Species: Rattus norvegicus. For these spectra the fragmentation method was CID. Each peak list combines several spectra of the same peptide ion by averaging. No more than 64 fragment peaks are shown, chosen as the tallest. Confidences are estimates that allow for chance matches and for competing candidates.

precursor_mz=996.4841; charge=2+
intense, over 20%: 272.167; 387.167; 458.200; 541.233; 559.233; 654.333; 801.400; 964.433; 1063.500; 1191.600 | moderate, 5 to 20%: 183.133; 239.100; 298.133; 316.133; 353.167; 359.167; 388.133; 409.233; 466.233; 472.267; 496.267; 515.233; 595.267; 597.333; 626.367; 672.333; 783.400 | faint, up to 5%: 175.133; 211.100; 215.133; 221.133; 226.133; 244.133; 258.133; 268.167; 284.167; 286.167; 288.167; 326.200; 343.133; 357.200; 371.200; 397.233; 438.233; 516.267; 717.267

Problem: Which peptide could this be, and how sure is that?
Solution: Q(pyro)GFAATLEQVYFGTSHPR
Match probability: 99%

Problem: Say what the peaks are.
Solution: 244.13 -> int AAT, 272.17 -> y2, 316.13 -> b3, 359.17 -> a4, 387.17 -> b4, 409.23 -> y3, 458.20 -> b5, 496.27 -> y4, 541.23 -> b6-18, 559.23 -> b6, 597.33 -> y5, 654.33 -> y6, 672.33 -> b7, 783.40 -> y7-18, 801.40 -> b8, 964.43 -> y8, 1063.50 -> y9, 1191.60 -> b11